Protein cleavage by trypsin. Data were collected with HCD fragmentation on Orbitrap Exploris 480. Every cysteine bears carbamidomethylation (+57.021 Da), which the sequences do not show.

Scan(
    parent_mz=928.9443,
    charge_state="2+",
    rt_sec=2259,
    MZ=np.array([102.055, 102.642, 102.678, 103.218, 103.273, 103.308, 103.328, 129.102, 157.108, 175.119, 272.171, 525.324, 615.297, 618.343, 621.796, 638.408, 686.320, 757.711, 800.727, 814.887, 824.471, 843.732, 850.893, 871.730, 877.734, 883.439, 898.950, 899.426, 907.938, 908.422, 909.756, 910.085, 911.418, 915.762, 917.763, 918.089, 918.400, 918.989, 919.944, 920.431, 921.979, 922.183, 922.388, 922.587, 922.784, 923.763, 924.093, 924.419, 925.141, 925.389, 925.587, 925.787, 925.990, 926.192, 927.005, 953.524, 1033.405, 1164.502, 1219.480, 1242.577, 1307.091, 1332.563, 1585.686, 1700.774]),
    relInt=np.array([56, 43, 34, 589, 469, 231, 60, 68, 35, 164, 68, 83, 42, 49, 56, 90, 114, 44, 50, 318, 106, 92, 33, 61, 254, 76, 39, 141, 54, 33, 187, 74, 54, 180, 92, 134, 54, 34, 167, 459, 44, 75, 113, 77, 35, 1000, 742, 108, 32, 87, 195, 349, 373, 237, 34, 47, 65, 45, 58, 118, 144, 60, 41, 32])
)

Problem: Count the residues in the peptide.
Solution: 15 residues long.

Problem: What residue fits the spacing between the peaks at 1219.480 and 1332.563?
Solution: The match is leucine or isoleucine (L/I): gap 113.083, residue mass 113.084.

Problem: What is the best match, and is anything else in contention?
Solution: VEKEECEEGEIPRPR
Conf.: high

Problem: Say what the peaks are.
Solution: prec-NH3 2+ = 920.431 | y13 2+ = 814.887 | prec-H2O 2+ = 919.944 | y1 = 175.119 | y10 = 1242.577 | y11 2+ = 686.320 | y7 = 824.471 | y5 = 638.408 | y4 = 525.324 | y2 = 272.171 | b8 = 1033.405 | b11 = 1332.563 | b10 = 1219.480 | imm. E = 102.055 | y10 2+ = 621.796 | y8 = 953.524 | b5 = 615.297 | y1-H2O = 157.108

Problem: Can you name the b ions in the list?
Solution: b5, b8, b10 and b11.